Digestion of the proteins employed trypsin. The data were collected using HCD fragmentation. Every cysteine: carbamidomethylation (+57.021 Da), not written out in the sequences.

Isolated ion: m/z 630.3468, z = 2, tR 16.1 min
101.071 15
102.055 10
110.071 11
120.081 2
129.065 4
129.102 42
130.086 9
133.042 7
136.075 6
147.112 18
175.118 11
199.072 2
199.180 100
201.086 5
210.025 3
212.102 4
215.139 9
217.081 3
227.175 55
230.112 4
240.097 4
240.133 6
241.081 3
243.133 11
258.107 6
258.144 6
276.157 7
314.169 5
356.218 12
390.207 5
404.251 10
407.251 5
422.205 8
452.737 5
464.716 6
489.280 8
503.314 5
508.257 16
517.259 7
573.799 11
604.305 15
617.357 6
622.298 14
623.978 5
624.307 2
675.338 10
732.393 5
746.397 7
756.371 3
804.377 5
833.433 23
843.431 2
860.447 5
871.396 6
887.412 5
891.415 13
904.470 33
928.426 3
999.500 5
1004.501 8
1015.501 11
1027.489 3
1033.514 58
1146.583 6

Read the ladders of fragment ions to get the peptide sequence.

The neutral mass is 1258.679 Da for the 2+ precursor at m/z 630.3468.

The y ladder begins at 19.018 (water plus a proton) and is read from the C-terminus:
y1 147.112: +128.094 = K
y2 276.157: +129.045 = E
y3 404.251: +128.094 = K
y4 503.314: +99.063 = V
y5 617.357: +114.043 = N
y6 746.397: +129.040 = E
y7 833.433: +87.036 = S
y8 904.470: +71.037 = A
y9 1033.514: +129.044 = E
y10 1146.583: +113.069 = L/I
The last y ion falls 113.10 short of MH+, which corresponds to L/I

Start at 1.007 (a proton) and follow the b series from the N-terminus:
b2 227.175: +226.168 = possibly L/I + L/I
b3 356.218: +129.043 = E

The assignment is LLEASENVKEK, and calculation gives its mass as 1258.677 Da. Telling L from I takes more than these masses.

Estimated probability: 99%
Assignments:
- immonium E, 102.055
- y1-H2O, 129.102
- y1-NH3, 130.086
- y1, 147.112
- int. SE-H2O, 199.072
- a2, 199.180
- int. EA, 201.086
- int. LE-CO, 215.139
- int. SE, 217.081
- b2, 227.175
- int. LE, 243.133
- y2-H2O, 258.144
- y2, 276.157
- int. LEA, 314.169
- b3, 356.218
- y3, 404.251
- y8++, 452.737
- y4, 503.314
- y9-H2O++, 508.257
- y9++, 517.259
- y10++, 573.799
- y5, 617.357
- y6, 746.397
- y7, 833.433
- y8, 904.470
- y9-H2O, 1015.501
- y9, 1033.514
- y10, 1146.583